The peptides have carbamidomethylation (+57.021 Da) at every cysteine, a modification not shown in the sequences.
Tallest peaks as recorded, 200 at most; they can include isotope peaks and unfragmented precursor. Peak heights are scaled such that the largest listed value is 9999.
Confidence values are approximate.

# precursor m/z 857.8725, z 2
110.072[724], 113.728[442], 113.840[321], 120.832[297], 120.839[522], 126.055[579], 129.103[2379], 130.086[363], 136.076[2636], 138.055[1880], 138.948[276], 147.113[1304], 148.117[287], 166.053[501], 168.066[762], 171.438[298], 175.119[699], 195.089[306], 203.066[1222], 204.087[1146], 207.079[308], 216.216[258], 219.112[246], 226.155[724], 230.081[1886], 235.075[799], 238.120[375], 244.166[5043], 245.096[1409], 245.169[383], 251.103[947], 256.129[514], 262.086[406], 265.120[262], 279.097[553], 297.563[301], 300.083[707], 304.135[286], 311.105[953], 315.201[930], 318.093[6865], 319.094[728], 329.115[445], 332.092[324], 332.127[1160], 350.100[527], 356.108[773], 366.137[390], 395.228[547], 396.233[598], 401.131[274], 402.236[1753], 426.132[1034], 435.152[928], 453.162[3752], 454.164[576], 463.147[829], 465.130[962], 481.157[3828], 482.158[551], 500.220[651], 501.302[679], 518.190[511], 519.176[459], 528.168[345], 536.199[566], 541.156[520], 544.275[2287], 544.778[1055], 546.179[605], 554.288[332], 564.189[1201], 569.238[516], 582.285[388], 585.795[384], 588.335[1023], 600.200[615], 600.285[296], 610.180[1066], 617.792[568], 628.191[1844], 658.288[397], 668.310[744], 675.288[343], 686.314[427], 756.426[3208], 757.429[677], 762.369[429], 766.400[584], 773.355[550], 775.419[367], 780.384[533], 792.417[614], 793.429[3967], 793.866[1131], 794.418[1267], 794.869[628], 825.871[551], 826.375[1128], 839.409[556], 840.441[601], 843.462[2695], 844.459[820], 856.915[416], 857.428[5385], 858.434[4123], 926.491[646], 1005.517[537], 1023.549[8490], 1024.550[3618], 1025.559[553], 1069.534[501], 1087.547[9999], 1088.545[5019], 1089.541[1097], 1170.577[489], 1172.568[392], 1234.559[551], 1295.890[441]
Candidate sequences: {"SDDYM[Oxidation]PM[Oxidation]SPASVSAPK": "secure, 99%"}
Chemical formula: C71H111N17O28S2
Error: +4.6 ppm
Explained intensity: 65%
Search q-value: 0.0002
Species: Homo sapiens
Observed mass: 1713.730 Da
Assigned peaks: 129.103 = y1-H2O, 130.086 = y1-NH3, 136.076 = Imm-Y, 147.113 = y1, 148.117 = y1 iso1, 203.066 = b2, 207.079 = int(M[Oxidation]S-CO), 226.155 = y2-H2O, 235.075 = int(M[Oxidation]S), 238.120 = int(SPA-H2O), 244.166 = y2, 245.096 = int(M[Oxidation]P), 245.169 = y2 iso1, 251.103 = int(DY-CO), 256.129 = int(SPA), 279.097 = int(DY), 300.083 = b3-H2O, 311.105 = int(YM[Oxidation]), 315.201 = y3, 318.093 = b3, 319.094 = b3 iso1, 332.127 = int(PM[Oxidation]S), 402.236 = y4, 426.132 = int(DYM[Oxidation]), 453.162 = a4, 454.164 = a4 iso1, 463.147 = b4-H2O, 481.157 = b4, 482.158 = b4 iso1, 500.220 = int(PM[Oxidation]SPA), 501.302 = y5, 541.156 = int(DDYM[Oxidation]), 544.275 = y11(2+), 544.778 = y11(2+) iso1, 585.795 = y12-CH4SO(2+), 588.335 = y6, 600.200 = a5, 610.180 = b5-H2O, 617.792 = y12(2+), 628.191 = b5, 756.426 = y8, 757.429 = y8 iso1, 825.871 = precursor-CH4SO(2+), 843.462 = y9, 844.459 = y9 iso1, 926.491 = y10-CH4SO, 1023.549 = y11-CH4SO, 1024.550 = y11-CH4SO iso1, 1025.559 = y11-CH4SO iso2, 1069.534 = y11-H2O, 1087.547 = y11, 1088.545 = y11 iso1, 1089.541 = y11 iso2, 1170.577 = y12-CH4SO

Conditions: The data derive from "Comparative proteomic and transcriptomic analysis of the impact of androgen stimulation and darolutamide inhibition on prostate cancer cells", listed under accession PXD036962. Taxonomy: Homo sapiens. Experimental condition: strain: VCaP; material: prostate cancer cell line. The digesting enzyme was trypsin. The instrument in this experiment was Q Exactive Plus; ions were fragmented by HCD.